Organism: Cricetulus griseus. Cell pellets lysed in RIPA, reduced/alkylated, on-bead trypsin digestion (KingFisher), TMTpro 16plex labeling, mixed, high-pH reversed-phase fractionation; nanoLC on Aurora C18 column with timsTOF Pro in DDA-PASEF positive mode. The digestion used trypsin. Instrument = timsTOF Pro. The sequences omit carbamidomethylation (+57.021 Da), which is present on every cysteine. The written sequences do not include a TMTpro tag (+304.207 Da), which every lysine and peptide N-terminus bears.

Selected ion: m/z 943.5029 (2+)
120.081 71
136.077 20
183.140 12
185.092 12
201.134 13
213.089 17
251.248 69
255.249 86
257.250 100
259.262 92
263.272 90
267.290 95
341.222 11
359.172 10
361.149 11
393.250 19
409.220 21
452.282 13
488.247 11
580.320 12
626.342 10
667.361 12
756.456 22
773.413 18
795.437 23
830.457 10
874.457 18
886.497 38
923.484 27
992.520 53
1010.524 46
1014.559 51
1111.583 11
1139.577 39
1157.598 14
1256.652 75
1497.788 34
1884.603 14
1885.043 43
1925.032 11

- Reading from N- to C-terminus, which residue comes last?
  That is glutamate (E).

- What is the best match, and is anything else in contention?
  FSQQQSFVQLLQE
Estimated confidence: 0.99
Alternatives: none found

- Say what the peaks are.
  {"452.282": "b1", "667.361": "b3", "795.437": "b4", "923.484": "b5", "1010.524": "b6", "1157.598": "b7", "1256.652": "b8", "1497.788": "b10", "992.520": "b6-H2O", "1139.577": "b7-H2O", "120.081": "imm. F"}

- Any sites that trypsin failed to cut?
  None were missed.